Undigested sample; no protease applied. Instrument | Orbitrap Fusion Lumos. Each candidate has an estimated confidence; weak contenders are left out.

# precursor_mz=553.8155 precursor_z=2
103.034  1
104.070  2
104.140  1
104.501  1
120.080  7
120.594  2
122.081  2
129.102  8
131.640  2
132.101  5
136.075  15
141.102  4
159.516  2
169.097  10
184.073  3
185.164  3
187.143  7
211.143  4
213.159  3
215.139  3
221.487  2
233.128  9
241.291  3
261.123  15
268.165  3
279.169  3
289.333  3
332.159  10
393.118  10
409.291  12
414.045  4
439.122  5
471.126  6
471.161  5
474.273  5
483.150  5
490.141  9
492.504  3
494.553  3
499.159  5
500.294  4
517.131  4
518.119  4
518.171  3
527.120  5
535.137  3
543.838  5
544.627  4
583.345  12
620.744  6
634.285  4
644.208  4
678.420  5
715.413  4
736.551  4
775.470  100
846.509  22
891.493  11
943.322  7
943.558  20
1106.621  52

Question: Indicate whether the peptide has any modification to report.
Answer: The answer is no.

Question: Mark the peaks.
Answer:
Imm-F 120.080
y1 132.101
Imm-Y 136.075
int(PA-CO) 141.102
int(PA) 169.097
a2 233.128
b2 261.123
int(PGL) 268.165
y2 279.169
b3 332.159
y6 678.420
y7 775.470
y8 846.509
y9 943.558
p 1106.621

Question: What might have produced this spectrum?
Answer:
1) YPAPGLKTFL (99%)

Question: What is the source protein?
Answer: Mediator of RNA polymerase II transcription subunit 14 (MED14, O60244), residues 954 to 963.

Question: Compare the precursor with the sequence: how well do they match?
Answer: The mass error is -0.7 ppm, as the calculated m/z is 553.8159.

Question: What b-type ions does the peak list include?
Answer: b2 and b3.